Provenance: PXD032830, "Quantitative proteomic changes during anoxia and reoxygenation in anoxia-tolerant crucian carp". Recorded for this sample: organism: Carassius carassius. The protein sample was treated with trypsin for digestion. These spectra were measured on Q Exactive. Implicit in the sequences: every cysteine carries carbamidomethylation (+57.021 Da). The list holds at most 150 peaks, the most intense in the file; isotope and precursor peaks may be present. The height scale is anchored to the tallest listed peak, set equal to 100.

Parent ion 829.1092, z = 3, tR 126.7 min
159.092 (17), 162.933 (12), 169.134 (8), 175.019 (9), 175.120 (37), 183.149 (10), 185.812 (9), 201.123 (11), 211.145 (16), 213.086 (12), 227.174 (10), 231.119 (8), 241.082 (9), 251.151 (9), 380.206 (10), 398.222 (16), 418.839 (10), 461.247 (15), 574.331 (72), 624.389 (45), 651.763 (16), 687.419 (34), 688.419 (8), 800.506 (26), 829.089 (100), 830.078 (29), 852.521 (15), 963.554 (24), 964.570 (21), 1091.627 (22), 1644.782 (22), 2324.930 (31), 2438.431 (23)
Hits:
#1 FIHLLLSDDPDQQYLILNTAR (confidence 0.90)
Mods: none
Explained intensity: 52%
Bonds covered: 9 of 20
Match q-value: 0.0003
Peaks accounted for:
175.12: y1
461.25: y4
574.33: y5
687.42: y6
800.51: y7
963.55: y8
1091.63: y9
398.22: b3
624.39: b5
1644.78: y14-NH3
380.21: b3-H2O
201.12: int(LS)
213.09: int(DP)
227.17: int(LL)
251.15: int(IH)
688.42: y6 iso1